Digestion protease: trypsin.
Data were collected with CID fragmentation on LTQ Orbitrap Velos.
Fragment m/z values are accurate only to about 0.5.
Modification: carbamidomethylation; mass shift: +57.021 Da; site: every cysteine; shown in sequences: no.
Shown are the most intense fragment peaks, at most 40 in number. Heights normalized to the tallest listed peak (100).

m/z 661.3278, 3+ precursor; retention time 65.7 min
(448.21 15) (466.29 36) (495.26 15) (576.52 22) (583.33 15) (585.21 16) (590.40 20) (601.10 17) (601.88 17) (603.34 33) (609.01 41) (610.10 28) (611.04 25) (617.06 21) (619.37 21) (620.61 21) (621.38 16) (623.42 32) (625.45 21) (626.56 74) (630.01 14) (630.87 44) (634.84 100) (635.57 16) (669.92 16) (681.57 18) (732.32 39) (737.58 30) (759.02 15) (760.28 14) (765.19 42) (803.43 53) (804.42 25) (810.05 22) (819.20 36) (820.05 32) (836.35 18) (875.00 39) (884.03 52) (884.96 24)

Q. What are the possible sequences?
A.
* NTEYK[Label:13C(6)15N(2)]GEYWAEHPTIK[Label:13C(6)15N(2)] (99%)

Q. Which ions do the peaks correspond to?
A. 803.43 y7; 884.03 y14^2; 732.32 y6; 819.20 y13^2; 466.29 y4; 603.34 y5; 623.42 y15^3; 804.42 y7 iso1; 590.40 b9^2; 669.92 y11^2; 495.26 y8^2; 759.02 b12^2